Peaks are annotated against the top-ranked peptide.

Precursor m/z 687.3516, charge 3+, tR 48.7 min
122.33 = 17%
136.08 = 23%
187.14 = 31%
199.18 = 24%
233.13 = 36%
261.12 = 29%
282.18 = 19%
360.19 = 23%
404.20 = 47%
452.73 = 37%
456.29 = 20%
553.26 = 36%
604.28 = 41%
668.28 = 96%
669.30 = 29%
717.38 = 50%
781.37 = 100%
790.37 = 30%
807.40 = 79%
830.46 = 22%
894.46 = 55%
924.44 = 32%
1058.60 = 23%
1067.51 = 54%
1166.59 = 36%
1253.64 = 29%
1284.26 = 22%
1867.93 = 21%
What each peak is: 553.26 [y5], 668.28 [y6], 781.37 [y7], 894.46 [y8], 1253.64 [y11], 807.40 [b8], 1067.51 [b10], 1166.59 [b11], 717.38 [y7-CH4SO], 830.46 [y8-CH4SO], 790.37 [b8-NH3], 233.13 [int. PY-CO], 261.12 [int. PY], 360.19 [int. PYV], 136.08 [imm Y]
Candidate: PAPINDQAPYVILDTTM[+15.9949]GK (confidence 90%)
Theoretical neutral mass: 2059.0296 Da; Precursor mass error: +1.6 ppm; Bond coverage: 6 of 18; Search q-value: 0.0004; From protein: Peptidyl-prolyl cis-trans isomerase (cyn-12, Q18445); Residues: 2-20; Organism: Caenorhabditis elegans

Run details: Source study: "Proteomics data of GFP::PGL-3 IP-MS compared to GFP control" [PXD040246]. Sample: Caenorhabditis elegans. Sample conditions: material: embryos; treatment: heat stress (26 °C); extract: GFP-Trap immunoprecipitation. Cleavage enzyme: trypsin. The spectra come from Orbitrap Exploris 480, and fragmentation was by HCD.